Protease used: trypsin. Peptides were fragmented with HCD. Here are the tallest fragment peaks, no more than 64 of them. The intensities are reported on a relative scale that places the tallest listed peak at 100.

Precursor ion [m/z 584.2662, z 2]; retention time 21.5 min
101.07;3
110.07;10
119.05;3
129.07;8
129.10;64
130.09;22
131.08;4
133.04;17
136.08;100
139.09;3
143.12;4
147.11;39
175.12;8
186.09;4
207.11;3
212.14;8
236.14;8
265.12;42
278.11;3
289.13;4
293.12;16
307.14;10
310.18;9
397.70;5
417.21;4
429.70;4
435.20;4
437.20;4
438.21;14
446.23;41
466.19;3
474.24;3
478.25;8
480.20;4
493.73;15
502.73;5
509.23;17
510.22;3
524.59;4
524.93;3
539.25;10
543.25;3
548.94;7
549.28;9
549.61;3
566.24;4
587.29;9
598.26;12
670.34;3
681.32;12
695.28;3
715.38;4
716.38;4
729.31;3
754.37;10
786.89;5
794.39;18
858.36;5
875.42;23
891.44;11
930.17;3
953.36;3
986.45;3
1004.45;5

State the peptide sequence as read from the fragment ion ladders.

For precursor m/z 584.2662 and charge 2+: neutral mass 1166.518 Da.

The y-ion series, read from the C-terminus, with a start of 19.018 (water plus a proton):
y1 147.11: +128.09 = K
y2 310.18: +163.07 = Y
y4 587.29: +277.11 = possibly N + Y
y5 715.38: +128.09 = K
y6 875.42: +160.04 = C(+57.02)
y7 1004.45: +129.03 = a mass that would fit E
Difference between MH+ and the last y ion: 163.08 = Y

The b series is read from the N-terminus and starts from a proton (1.007):
b2 293.12: +292.11 = possibly E + Y
b? 695.28: +402.16 = a stretch of undetermined residues
b? 858.36: +163.08 = Y
The last b ion falls 291.15 short of MH+ minus water, which corresponds to possibly K + Y

Between the cleavages of b 695.28 and y 587.29, by the precursor mass: 114.04 = N

Partial sequence: Y<gap 129.03>C(cam)KNYYK.

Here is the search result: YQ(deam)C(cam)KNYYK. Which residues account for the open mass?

Q(deam) accounts for the 129.03 gap (calc. 129.043).
Peptide mass: 1166.507 Da (calculated).

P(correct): 99%
Annotation: 136.08 -> Y immonium; 129.10 -> y1-H2O; 265.12 -> a2; 147.11 -> y1; 875.42 -> y6; 130.09 -> y1-NH3; 133.04 -> C(cam) immonium; 293.12 -> b2; 438.21 -> y6++; 587.29 -> y4; 310.18 -> y2; 858.36 -> b6; 1004.45 -> y7; 502.73 -> y7++; 289.13 -> C(cam)K internal; 429.70 -> y6-NH3++; 566.24 -> C(cam)KNY internal; 715.38 -> y5; 695.28 -> b5; 278.11 -> NY internal